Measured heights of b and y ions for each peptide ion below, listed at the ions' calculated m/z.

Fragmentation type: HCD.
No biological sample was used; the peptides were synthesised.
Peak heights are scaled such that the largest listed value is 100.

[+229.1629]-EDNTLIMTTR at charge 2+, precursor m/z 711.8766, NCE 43
175.119: 81 y1;
276.167: 19 y2;
311.173: 5 y5^2;
359.213: 33 b1;
377.214: 16 y3;
474.240: 62 b2;
508.255: 16 y4;
588.283: 37 b3;
621.339: 9 y5;
689.330: 100 b4;
734.423: 9 y6;
802.414: 77 b5;
835.471: 7 y7;
915.498: 30 b6;
949.514: 28 y8;
1046.539: 6 b7;
1064.541: 10 y9;
1147.587: 2 b8;
1248.634: 8 b9

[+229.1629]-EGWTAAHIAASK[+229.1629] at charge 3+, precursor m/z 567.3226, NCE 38
359.213: 4 b1;
376.276: 15 y1;
416.234: 3 b2;
428.266: 5 y6^2;
463.308: 28 y2;
491.751: 37 b7^2;
534.345: 39 y3;
548.293: 5 b8^2;
583.811: 5 b9^2;
602.314: 7 b3;
605.382: 100 y4;
619.330: 1 b10^2;
703.361: 17 b4;
718.466: 30 y5;
774.398: 39 b5;
845.435: 78 b6;
855.525: 3 y6;
982.494: 3 b7

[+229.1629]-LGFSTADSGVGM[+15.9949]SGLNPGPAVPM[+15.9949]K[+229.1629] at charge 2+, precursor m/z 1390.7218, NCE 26
343.254: 3 b1;
376.276: 11 y1;
547.344: 4 b3;
620.364: 100 y3;
634.376: 2 b4;
719.432: 5 y4;
735.424: 3 b5;
806.461: 6 b6;
887.522: 12 y6;
921.488: 33 b7;
944.544: 4 y7;
1008.520: 5 b8;
1041.596: 50 y8;
1065.541: 2 b9;
1155.639: 9 y9;
1164.610: 11 b10;
1219.598: 3 y23^2;
1221.631: 2 b11;
1325.745: 2 y11;
1368.667: 5 b12;
1412.777: 2 y12;
1455.699: 3 b13;
1625.804: 4 b15;
1739.847: 12 b16;
1859.956: 2 y17

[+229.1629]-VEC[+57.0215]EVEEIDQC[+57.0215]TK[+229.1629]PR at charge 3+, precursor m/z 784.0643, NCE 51
175.119: 30 y1;
272.172: 27 y2;
329.239: 50 b1;
458.281: 73 b2;
618.312: 49 b3;
629.430: 5 y3;
730.477: 5 y4;
747.354: 100 b4;
802.419: 3 y11^2;
846.423: 26 b5;
890.508: 3 y5;
975.465: 16 b6;
1018.567: 10 y6;
1104.508: 7 b7;
1332.619: 2 b9

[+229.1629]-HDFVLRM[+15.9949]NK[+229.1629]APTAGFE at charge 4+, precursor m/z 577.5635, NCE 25
148.060: 32 y1;
295.129: 13 y2;
315.166: 2 b3^2;
352.150: 3 y3;
423.187: 2 y4;
482.256: 2 b2;
539.310: 3 b9^3;
562.989: 28 b10^3;
621.288: 6 y6;
629.022: 14 b12^3;
652.701: 29 b13^3;
671.708: 100 b14^3;
720.731: 57 b15^3;
790.427: 1 y12^2